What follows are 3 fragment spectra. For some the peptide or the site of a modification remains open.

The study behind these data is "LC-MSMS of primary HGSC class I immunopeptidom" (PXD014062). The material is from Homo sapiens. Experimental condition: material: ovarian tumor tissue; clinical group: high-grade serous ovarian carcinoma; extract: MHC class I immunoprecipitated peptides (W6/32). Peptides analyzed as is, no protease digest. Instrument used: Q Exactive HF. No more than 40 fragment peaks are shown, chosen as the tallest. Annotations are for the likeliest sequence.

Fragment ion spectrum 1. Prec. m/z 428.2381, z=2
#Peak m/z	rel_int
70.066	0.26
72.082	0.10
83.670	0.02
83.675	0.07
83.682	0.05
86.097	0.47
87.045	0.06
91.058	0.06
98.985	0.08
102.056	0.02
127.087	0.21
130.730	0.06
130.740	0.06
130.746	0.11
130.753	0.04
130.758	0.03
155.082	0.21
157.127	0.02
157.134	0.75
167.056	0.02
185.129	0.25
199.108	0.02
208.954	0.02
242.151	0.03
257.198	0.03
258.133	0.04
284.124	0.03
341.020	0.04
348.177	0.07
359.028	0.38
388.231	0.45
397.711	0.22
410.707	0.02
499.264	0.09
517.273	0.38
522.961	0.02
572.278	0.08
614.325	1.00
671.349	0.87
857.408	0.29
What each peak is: 70.07: immonium P, 72.08: immonium V, 86.10: immonium L/I, 102.06: immonium E, 127.09: internal GP-CO, 155.08: internal GP, 157.13: a2+, 185.13: b2+, 242.15: b3+, 284.12: internal GPE, 388.23: y4+, 499.26: y5-H2O+, 517.27: y5+, 614.33: y6+, 671.35: y7+
Possible identities:
* ALGPEGGRV, probability 99%

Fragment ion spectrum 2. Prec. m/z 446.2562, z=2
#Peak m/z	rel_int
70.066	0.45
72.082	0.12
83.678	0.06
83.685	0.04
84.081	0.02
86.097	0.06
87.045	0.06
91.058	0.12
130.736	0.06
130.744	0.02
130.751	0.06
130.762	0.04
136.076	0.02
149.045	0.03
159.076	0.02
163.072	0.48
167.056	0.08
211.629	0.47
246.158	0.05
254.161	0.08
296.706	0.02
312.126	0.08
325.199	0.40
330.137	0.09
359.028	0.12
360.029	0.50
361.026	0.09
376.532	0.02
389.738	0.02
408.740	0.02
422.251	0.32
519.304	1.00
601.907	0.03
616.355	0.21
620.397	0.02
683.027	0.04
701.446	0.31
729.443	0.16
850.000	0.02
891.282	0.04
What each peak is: 70.07: immonium P, 86.10: immonium L/I, 163.07: y2+, 211.63: b4++, 254.16: b2+, 325.20: b3+, 408.74: b8++, 422.25: b4+, 519.30: b5+, 616.36: b6+, 701.45: a7+, 729.44: b7+
Possible identities:
* RPAPPPISG, probability 99%

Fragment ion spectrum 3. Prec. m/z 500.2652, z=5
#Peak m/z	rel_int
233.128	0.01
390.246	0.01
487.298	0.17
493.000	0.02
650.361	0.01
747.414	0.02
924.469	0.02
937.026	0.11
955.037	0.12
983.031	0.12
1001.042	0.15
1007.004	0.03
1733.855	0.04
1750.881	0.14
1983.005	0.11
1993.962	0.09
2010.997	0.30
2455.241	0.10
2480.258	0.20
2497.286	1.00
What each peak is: 650.36: b5+, 747.41: y6+, 924.47: b16++, 1733.86: b15-NH3+, 1750.88: b15+
Possible identities:
* FELLFWGRTSAGTRQPQFISR, probability 60%